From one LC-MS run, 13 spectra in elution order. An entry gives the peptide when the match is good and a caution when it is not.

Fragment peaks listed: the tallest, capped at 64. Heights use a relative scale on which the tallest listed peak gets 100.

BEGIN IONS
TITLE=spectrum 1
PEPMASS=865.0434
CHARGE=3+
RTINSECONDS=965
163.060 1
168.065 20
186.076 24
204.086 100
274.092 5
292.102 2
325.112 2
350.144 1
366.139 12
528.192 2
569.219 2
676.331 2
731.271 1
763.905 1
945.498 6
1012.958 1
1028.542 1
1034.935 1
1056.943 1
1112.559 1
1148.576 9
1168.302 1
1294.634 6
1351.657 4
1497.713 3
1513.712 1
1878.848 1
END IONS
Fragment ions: nothing assigned
Candidates, best first: not identified

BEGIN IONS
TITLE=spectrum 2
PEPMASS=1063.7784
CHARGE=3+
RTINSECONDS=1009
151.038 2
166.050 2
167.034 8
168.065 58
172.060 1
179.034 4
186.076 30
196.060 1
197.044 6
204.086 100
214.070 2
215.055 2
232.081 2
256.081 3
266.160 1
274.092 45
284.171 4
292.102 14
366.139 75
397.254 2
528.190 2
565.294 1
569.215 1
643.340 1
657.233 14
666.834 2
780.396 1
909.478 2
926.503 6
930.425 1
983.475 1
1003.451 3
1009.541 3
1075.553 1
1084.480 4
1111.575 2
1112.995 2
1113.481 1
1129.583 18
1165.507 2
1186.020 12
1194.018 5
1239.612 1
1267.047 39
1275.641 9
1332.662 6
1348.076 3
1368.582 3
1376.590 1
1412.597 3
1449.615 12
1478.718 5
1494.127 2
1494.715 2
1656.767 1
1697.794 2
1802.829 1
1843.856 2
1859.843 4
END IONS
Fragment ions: [(284.171, "y2 +HK"), (397.254, "y3 +L"), (643.340, "b6"), (780.396, "b7 +H"), (266.160, "y2-H2O"), (168.065, "HexNAc-2H2O oxonium"), (186.076, "HexNAc-H2O oxonium"), (204.086, "HexNAc oxonium"), (274.092, "NeuAc-H2O oxonium"), (292.102, "NeuAc oxonium"), (366.139, "HexHexNAc oxonium"), (528.190, "Hex2HexNAc oxonium"), (565.294, "Y1++"), (657.233, "HexHexNAcNeuAc oxonium"), (666.834, "Y2++"), (926.503, "Y0"), (1129.583, "Y1"), (1275.641, "Y1+Fuc"), (1332.662, "Y2"), (1478.718, "Y2+Fuc"), (1494.715, "Y3"), (1656.767, "Y4")]
Candidates, best first:
* N(+2262.81)QSSLLHK - 90%

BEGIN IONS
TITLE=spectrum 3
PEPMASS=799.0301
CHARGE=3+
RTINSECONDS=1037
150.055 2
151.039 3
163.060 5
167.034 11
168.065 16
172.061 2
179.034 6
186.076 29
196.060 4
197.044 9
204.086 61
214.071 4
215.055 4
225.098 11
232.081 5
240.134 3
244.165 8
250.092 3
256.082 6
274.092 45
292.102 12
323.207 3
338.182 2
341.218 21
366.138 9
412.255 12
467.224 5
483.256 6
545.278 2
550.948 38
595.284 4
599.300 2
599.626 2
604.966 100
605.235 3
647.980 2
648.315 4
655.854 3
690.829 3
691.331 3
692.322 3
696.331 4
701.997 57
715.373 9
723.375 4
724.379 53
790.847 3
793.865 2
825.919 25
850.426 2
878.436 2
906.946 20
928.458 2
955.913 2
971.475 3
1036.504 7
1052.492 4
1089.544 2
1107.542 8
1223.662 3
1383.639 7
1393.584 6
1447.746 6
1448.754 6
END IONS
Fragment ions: [(244.165, "y2 +PK"), (341.218, "y3 +P"), (412.255, "y4 +A"), (1223.662, "y11"), (655.854, "y12++ +S"), (225.098, "b2 +HS"), (338.182, "b3 +L"), (467.224, "b4 +E"), (595.284, "b5 +Q"), (723.375, "b6 +K"), (1036.504, "b9 +PTD"), (1107.542, "b10 +A"), (323.207, "y3-H2O"), (168.065, "HexNAc-2H2O oxonium"), (186.076, "HexNAc-H2O oxonium"), (204.086, "HexNAc oxonium"), (274.092, "NeuAc-H2O oxonium"), (292.102, "NeuAc oxonium"), (366.138, "HexHexNAc oxonium"), (483.256, "Y0+++"), (550.948, "Y1+++"), (724.379, "Y0++"), (825.919, "Y1++"), (1447.746, "Y0"), (1448.754, "Y0 M+1")]
Candidates, best first:
* HSLEQKPTDAPPK and O-linked sugar of composition HexNAc1Hex1NeuAc2 (+947.323 Da), position not fixed by the fragments - 90%

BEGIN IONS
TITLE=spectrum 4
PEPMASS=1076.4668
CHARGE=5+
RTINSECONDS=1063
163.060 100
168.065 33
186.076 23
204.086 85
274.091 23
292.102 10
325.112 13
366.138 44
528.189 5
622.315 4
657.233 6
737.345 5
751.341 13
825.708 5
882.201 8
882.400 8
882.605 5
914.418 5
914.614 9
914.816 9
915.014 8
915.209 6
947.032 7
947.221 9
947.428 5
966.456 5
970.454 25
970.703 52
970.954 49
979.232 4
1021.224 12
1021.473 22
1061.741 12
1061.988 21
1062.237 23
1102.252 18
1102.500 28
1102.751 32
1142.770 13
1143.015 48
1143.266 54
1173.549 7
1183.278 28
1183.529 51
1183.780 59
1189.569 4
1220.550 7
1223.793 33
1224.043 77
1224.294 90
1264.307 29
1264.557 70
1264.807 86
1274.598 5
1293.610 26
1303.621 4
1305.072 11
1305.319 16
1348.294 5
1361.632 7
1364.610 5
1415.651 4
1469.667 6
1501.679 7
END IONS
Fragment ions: nothing assigned
Candidates, best first: not identified

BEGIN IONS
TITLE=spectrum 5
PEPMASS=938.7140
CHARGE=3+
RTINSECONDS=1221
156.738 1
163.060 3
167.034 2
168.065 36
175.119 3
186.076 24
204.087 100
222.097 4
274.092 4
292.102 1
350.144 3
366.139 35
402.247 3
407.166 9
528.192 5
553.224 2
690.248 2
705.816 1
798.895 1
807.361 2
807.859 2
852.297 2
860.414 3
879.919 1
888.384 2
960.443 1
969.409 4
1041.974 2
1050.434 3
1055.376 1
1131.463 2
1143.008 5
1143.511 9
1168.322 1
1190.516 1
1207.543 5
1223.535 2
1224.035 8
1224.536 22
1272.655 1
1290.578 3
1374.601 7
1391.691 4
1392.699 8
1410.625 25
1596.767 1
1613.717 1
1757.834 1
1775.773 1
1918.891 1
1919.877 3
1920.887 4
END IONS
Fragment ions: [(175.119, "y1 +R"), (402.247, "y3 +LN"), (168.065, "HexNAc-2H2O oxonium"), (186.076, "HexNAc-H2O oxonium"), (204.087, "HexNAc oxonium"), (366.139, "HexHexNAc oxonium"), (528.192, "Hex2HexNAc oxonium"), (705.816, "Y1++"), (807.361, "Y2++"), (888.384, "Y3++"), (969.409, "Y4++"), (1050.434, "Y5++"), (1207.543, "Y0"), (1410.625, "Y1"), (1613.717, "Y2"), (1775.773, "Y3"), (807.859, "Y2++ M+1")]
Candidates, best first:
* NNSNNFDLNR carrying about 1607 Da of N-glycan of unsettled composition - 90%

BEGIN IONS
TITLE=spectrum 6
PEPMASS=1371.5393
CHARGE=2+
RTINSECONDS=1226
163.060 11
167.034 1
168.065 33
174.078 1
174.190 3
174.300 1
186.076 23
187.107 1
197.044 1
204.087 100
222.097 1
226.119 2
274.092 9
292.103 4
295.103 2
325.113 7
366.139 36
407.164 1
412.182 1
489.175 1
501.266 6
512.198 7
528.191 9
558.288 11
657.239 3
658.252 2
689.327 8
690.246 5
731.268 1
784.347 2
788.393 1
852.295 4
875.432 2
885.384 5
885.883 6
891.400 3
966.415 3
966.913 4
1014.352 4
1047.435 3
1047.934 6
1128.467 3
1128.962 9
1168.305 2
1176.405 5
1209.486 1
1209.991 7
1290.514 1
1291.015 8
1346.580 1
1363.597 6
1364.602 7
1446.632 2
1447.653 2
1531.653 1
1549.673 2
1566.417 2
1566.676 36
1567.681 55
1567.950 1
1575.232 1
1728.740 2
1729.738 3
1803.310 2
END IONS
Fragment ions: [(501.266, "y4"), (558.288, "y5 +G"), (689.327, "y6 +M"), (788.393, "y7 +V"), (875.432, "y8 +S"), (489.175, "b4"), (658.252, "b6-NH3"), (187.107, "a2"), (168.065, "HexNAc-2H2O oxonium"), (186.076, "HexNAc-H2O oxonium"), (204.087, "HexNAc oxonium"), (366.139, "HexHexNAc oxonium"), (528.191, "Hex2HexNAc oxonium"), (885.384, "Y2++"), (966.415, "Y3++"), (1047.435, "Y4++"), (1128.467, "Y5++"), (1363.597, "Y0"), (1566.676, "Y1"), (226.119, "int PQ"), (412.182, "int GPQE"), (885.883, "Y2++ M+1"), (966.913, "Y3++ M+1"), (1047.934, "Y4++ M+1"), (1364.602, "Y0 M+1"), (1567.681, "Y1 M+1")]
Candidates, best first:
* DVNC(+57.02)SVMGPQEK, glycosylated (about 1378 Da of glycan, composition uncertain) - 90%

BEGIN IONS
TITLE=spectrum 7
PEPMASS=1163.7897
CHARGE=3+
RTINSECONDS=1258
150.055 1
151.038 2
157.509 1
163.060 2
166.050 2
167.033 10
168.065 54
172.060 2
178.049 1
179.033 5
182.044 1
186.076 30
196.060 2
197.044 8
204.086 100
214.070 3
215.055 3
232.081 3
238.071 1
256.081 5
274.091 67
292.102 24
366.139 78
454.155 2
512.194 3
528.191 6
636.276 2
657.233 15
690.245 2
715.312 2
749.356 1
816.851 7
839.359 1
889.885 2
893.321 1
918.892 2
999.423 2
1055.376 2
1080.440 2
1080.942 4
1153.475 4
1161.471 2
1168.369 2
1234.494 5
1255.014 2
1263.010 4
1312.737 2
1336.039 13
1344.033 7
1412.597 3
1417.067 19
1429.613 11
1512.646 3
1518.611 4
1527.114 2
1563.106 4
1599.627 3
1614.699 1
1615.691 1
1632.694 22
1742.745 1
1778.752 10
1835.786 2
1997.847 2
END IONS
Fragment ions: nothing assigned
Candidates, best first: unidentified

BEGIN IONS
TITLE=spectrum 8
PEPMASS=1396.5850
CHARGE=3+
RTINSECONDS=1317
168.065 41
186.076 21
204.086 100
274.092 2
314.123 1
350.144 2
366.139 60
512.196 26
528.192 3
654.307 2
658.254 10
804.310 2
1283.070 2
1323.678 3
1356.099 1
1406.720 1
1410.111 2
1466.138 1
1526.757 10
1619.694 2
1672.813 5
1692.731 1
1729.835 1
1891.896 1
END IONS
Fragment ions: nothing assigned
Candidates, best first: no reliable match

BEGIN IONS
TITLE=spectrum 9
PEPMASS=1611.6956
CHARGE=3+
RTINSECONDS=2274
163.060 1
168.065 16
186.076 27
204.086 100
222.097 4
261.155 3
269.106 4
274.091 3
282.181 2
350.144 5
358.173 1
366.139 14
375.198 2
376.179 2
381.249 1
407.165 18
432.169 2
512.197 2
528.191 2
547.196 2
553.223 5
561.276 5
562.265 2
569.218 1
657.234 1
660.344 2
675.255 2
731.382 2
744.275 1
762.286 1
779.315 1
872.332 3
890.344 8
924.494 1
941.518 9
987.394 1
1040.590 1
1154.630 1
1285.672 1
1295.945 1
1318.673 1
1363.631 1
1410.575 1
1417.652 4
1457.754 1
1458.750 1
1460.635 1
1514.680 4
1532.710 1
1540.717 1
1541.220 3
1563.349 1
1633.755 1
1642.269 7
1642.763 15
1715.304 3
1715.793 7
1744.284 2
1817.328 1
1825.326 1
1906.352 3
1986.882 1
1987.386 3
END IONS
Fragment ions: [(261.155, "y3 +GGK"), (375.198, "y4 +N"), (561.276, "y5 +W"), (660.344, "y6 +V"), (731.382, "y7 +A"), (941.518, "y9 +PI"), (1040.590, "y10 +V"), (1154.630, "y11 +N"), (1285.672, "y12 +M"), (1457.754, "y14 +TA"), (269.106, "b2 +MH"), (432.169, "b3 +Y"), (547.196, "b4 +D"), (675.255, "b5 +Q"), (762.286, "b6 +S"), (890.344, "b7 +Q"), (987.394, "b8 +P"), (1410.575, "b11 +PYY"), (358.173, "y4-NH3"), (924.494, "y9-NH3"), (744.275, "b6-H2O"), (872.332, "b7-H2O"), (168.065, "HexNAc-2H2O oxonium"), (186.076, "HexNAc-H2O oxonium"), (204.086, "HexNAc oxonium"), (366.139, "HexHexNAc oxonium"), (512.197, "HexHexNAcFuc oxonium"), (528.191, "Hex2HexNAc oxonium"), (1540.717, "Y0++"), (1642.269, "Y1++"), (1986.882, "Y5++"), (282.181, "int PIA"), (381.249, "int VPIA"), (1458.750, "y14 M+1"), (1541.220, "Y0++ M+1"), (1642.763, "Y1++ M+1"), (1987.386, "Y5++ M+1")]
Candidates, best first:
* MHYDQSQPPYYNVTAMNVPIAVWNGGK carrying about 1753 Da of N-glycan of unsettled composition - 90%

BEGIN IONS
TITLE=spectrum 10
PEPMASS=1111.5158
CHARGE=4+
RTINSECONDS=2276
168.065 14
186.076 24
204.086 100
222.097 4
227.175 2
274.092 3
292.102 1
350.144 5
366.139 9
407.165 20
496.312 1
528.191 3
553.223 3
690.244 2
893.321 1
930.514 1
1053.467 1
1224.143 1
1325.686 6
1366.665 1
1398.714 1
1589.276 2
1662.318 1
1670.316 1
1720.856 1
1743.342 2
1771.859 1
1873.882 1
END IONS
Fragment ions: nothing assigned
Candidates, best first: none found

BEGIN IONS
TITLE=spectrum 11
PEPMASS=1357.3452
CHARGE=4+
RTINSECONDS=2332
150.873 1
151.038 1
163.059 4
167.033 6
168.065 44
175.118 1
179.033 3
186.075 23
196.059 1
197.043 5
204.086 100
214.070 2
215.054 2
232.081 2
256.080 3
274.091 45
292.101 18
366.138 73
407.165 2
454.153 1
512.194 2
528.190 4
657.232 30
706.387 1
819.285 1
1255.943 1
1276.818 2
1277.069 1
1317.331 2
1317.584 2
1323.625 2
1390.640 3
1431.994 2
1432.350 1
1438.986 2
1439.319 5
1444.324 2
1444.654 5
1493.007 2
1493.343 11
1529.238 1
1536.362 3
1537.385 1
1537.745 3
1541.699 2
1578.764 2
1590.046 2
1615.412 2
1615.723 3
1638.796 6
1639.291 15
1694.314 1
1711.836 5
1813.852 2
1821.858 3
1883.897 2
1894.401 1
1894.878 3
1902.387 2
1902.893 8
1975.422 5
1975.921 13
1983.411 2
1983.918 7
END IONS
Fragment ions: nothing assigned
Candidates, best first: not identified

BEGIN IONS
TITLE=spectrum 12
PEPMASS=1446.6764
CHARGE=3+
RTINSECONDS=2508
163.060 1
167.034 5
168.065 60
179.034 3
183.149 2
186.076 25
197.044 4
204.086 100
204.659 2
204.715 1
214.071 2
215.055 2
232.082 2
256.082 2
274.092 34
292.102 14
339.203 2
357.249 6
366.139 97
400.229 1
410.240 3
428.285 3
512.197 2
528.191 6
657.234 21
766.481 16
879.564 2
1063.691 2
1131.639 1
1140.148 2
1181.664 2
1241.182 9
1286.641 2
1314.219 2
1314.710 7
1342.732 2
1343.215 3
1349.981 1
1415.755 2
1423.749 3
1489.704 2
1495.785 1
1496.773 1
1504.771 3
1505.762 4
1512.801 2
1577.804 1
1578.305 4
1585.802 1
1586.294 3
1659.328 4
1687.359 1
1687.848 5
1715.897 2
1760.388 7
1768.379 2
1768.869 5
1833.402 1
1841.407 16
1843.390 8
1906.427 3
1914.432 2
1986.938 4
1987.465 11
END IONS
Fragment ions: [(357.249, "y3 +PLK"), (428.285, "y4 +A"), (766.481, "y7 +PLQ"), (879.564, "y8 +I"), (1063.691, "y10 +AL"), (1286.641, "b12"), (1512.801, "b14 +LI"), (1495.785, "b14-NH3"), (168.065, "HexNAc-2H2O oxonium"), (186.076, "HexNAc-H2O oxonium"), (204.086, "HexNAc oxonium"), (274.092, "NeuAc-H2O oxonium"), (292.102, "NeuAc oxonium"), (366.139, "HexHexNAc oxonium"), (512.197, "HexHexNAcFuc oxonium"), (528.191, "Hex2HexNAc oxonium"), (657.234, "HexHexNAcNeuAc oxonium"), (1241.182, "Y1++"), (1314.219, "Y1+Fuc++"), (1342.732, "Y2++"), (1415.755, "Y2+Fuc++"), (1423.749, "Y3++"), (1504.771, "Y4++"), (1585.802, "Y5++"), (339.203, "int PLQ"), (410.240, "int PLQA"), (1314.710, "Y1+Fuc++ M+1"), (1586.294, "Y5++ M+1")]
Candidates, best first:
* IYSN(+2059.73)HSALESLALIPLQAPLK - 90%

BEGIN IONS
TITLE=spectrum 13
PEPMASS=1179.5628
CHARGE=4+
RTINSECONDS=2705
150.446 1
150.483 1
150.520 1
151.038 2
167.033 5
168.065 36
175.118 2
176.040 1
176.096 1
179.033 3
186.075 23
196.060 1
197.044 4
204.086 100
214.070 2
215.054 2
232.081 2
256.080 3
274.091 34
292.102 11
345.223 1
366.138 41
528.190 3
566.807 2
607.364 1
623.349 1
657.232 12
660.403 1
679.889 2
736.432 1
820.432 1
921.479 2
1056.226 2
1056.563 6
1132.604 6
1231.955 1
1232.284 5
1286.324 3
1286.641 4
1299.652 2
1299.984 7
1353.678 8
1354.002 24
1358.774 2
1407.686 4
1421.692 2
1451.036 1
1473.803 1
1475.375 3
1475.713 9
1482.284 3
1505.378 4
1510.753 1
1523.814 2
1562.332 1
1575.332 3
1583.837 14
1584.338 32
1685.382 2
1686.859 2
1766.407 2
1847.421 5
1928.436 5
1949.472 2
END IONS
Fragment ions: [(175.118, "y1 +R"), (345.223, "y3 +GL"), (660.403, "y6 +TLT"), (820.432, "y7 +C(+57.02)"), (921.479, "y8 +T"), (607.364, "b5"), (1132.604, "b10"), (566.807, "b10++"), (623.349, "b11++ +L"), (1358.774, "b12 +L"), (679.889, "b12++"), (736.432, "b13++ +L"), (1475.713, "y14-NH3"), (168.065, "HexNAc-2H2O oxonium"), (186.075, "HexNAc-H2O oxonium"), (204.086, "HexNAc oxonium"), (274.091, "NeuAc-H2O oxonium"), (292.102, "NeuAc oxonium"), (366.138, "HexHexNAc oxonium"), (528.190, "Hex2HexNAc oxonium"), (657.232, "HexHexNAcNeuAc oxonium"), (1056.226, "Y1+++"), (1231.955, "Y4+++"), (1583.837, "Y1++"), (1685.382, "Y2++"), (1766.407, "Y3++"), (1847.421, "Y4++"), (1232.284, "Y4+++ M+1"), (1584.338, "Y1++ M+1")]
Candidates, best first:
* LSLHRPALEDLLLGSEAN(+1751.62)LTC(+57.02)TLTGLR - 90%

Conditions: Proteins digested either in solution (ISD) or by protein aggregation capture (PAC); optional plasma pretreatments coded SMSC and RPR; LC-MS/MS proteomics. The digesting enzyme was trypsin. Dissociation method: HCD.